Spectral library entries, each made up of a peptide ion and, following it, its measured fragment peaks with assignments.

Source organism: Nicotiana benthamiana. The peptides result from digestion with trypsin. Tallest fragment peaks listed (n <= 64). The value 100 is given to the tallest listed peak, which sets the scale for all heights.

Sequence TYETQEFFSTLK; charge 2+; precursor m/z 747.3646
237.125  48.3 a2
241.063  25.7
266.118  47.1
366.170  49.8 a3
395.174  36.4
397.179  28.3
403.227  36.8
447.194  22.2
448.280  54.8 y4
459.216  33.3
470.191  31.4
477.200  27.6 b4-H2O
513.572  36.4
520.242  33.0
522.272  26.0
536.205  44.8
547.967  22.2
549.232  29.5
564.328  23.8
571.243  29.9
575.275  17.2
576.261  37.9
588.769  39.8
589.281  25.3
597.232  14.2
606.258  32.2
611.610  27.2
623.268  28.7 b5
625.270  36.8
626.333  30.3
635.278  26.0
666.747  12.3
671.294  25.3
672.285  35.3
688.340  13.0
700.971  72.8
724.365  40.2
729.299  28.3
729.848  33.3
734.289  20.3
740.323  14.2
742.419  14.2 y6
787.308  16.5
798.965  17.2
848.439  24.5
871.460  28.3 y7
875.195  10.7
918.460  24.1
960.518  31.4
967.711  26.4
982.480  11.1
983.506  17.6
992.426  30.3
999.516  77.4 y8
1028.435  28.3 b8-H2O
1065.502  51.0
1084.554  33.3
1100.569  46.8 y9
1101.568  49.8 y9 M+1
1181.560  13.8
1193.492  16.1
1229.616  100.0 y10
1231.580  13.8
1264.500  31.4
Posterior probability: 99%